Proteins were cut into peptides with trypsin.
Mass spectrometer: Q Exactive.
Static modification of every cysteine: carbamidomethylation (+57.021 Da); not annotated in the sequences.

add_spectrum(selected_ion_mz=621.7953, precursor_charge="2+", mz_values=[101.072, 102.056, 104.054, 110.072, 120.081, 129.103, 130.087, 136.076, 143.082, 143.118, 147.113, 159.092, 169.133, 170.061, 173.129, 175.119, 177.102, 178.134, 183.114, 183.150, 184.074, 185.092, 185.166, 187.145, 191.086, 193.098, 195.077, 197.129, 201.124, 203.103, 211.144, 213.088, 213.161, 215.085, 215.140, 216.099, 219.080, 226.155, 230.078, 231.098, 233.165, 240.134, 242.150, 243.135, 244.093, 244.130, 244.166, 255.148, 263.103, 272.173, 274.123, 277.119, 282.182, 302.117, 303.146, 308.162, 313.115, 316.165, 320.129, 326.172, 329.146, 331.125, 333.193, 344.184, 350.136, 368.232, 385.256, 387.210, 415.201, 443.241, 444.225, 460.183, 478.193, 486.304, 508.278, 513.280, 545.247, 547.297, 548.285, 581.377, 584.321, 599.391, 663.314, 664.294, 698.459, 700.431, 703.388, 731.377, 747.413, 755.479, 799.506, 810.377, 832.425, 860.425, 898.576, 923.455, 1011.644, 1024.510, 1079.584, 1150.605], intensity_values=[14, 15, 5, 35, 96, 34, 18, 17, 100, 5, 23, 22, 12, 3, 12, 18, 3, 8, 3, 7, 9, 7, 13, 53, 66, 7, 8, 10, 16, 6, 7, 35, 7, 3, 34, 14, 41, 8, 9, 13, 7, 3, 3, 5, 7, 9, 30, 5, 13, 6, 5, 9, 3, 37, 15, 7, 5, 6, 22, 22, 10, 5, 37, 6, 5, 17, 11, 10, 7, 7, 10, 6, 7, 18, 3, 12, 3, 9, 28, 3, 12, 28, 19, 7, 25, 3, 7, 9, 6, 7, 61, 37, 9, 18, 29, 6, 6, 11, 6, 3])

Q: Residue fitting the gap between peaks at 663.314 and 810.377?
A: The gap amounts to 147.063; the matching residue is phenylalanine (F) at residue mass 147.068.

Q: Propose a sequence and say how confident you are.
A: SMTLFDSQWK
Confidence in the match: secure

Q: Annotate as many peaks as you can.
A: immonium Q 101.072; immonium M 104.054; immonium F 120.081; y(1)-H2O 129.103; y(1)-NH3 130.087; y(1) 147.113; immonium W 159.092; a(2) 191.086; b(2) 219.080; b(3)-H2O 302.117; int DSQ-H2O 313.115; y(2)-NH3 316.165; b(3) 320.129; int DSQ 331.125; y(2) 333.193; int FDS 350.136; b(4)-H2O 415.201; y(3)-H2O 443.241; y(3)-NH3 444.225; int FDSQ 478.193; y(4) 548.285; y(5) 663.314; y(6) 810.377; y(7) 923.455; y(8) 1024.510

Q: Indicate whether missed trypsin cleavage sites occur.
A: There are none.